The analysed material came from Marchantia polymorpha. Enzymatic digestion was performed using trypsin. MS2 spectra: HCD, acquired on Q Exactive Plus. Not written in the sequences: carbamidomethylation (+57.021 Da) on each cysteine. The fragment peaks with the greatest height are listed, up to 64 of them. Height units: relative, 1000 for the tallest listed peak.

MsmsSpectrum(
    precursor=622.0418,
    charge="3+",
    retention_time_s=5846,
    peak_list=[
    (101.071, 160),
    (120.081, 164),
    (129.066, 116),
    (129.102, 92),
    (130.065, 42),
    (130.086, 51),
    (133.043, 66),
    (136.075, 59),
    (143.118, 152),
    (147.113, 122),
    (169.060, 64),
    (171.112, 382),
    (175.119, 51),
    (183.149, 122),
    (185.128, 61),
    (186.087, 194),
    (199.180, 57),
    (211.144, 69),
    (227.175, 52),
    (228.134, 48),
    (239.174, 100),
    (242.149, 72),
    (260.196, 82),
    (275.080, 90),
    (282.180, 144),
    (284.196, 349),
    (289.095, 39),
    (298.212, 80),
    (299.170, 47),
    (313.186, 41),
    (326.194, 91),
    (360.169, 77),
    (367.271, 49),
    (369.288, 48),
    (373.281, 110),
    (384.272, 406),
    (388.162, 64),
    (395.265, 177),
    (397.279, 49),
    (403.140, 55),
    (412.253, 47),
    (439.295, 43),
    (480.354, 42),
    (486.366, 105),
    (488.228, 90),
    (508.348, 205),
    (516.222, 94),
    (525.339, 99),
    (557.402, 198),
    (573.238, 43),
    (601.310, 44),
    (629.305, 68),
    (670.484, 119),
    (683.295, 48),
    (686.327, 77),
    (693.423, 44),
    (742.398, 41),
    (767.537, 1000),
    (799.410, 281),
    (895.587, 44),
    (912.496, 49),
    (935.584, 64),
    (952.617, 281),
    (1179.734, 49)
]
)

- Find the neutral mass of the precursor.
  1863.104 Da, the result of (m/z minus 1.00728) times 3.

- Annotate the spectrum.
  y1 = 147.113; y2 = 260.196; y3 = 373.281; y4 = 486.366; y5 = 557.402; y6 = 670.484; y7 = 767.537; y7++ = 384.272; y9 = 952.617; y12 = 1179.734; b2 = 171.112; b3 = 284.196; b4 = 397.279; b6 = 525.339; b9 = 799.410; b10 = 912.496; y1-H2O = 129.102; y1-NH3 = 130.086; y9-NH3 = 935.584; a2 = 143.118; a4 = 369.288; int. GA = 129.066; int. PL-CO = 183.149; int. AL = 185.128; int. GQ = 186.087; int. LL-CO = 199.180; int. PL = 211.144; int. LL = 227.175; int. GGI = 228.134; int. LGA = 242.149; int. CGG = 275.080; int. PLA = 282.180; int. GAC = 289.095; int. ALL = 298.212; int. IGQ = 299.170; int. CGGI = 388.162; int. PLAL = 395.265; int. PLALL = 508.348; Imm-Q = 101.071; Imm-C(cam) = 133.043

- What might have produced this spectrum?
  1. VALLGACGGIGQPLALLLK, 99%

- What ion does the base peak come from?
  Ion y7 is the peak at m/z 767.537: the last 7 residues (PLALLLK), charge 1+.

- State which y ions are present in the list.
  y1, y2, y3, y4, y5, y6, y7, y9 and y12.

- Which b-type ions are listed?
  b2, b3, b4, b6, b9 and b10.